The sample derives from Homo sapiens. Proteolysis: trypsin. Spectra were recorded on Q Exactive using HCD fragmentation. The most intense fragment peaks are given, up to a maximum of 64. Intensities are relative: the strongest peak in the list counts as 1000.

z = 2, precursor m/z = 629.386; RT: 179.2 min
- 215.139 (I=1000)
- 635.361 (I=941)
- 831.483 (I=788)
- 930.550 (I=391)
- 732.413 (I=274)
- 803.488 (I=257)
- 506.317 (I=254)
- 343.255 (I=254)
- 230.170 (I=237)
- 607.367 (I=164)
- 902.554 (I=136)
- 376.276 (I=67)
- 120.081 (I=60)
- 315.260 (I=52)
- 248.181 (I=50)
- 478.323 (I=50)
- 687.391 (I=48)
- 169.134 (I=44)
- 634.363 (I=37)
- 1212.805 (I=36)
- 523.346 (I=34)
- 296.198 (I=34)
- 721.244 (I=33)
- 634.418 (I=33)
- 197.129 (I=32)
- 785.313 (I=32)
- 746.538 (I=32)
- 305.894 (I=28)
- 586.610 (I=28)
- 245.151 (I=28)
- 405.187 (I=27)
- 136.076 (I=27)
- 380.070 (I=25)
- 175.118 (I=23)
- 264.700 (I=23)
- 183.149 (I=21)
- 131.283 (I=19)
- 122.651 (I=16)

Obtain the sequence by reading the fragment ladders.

The precursor has m/z 629.386 and charge 2+, which gives a neutral mass of 1256.757 Da.

b ladder, read from the N-terminal end, beginning with a proton (1.007):
b1 343.255: +342.248 = L/I with the terminal +229.16
b2 506.317: +163.062 = Y
b3 635.361: +129.044 = E
b4 732.413: +97.052 = P
b5 831.483: +99.070 = V
b6 930.550: +99.067 = V
The gap from the last b ion to the whole peptide (MH+, less water) is 309.20, which corresponds to a gap, not read here

So far the sequence reads (tmt)-LYEPVV(309.20 Da), with masses in place of the unread parts. L = Leu or Ile.

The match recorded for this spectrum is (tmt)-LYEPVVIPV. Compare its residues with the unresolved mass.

309.20 Da is IPV, whose residues add up to 309.205.
The peptide's calculated mass is 1256.758 Da.

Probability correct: 99%
Explained peaks: 215.139 -> y2, 343.255 -> b1, 506.317 -> b2, 635.361 -> b3, 732.413 -> b4, 831.483 -> b5, 930.550 -> b6, 197.129 -> y2-H2O, 315.260 -> a1, 478.323 -> a2, 607.367 -> a3, 803.488 -> a5, 902.554 -> a6, 296.198 -> internal-PVV, 136.076 -> Imm-Y, 230.170 -> whole tag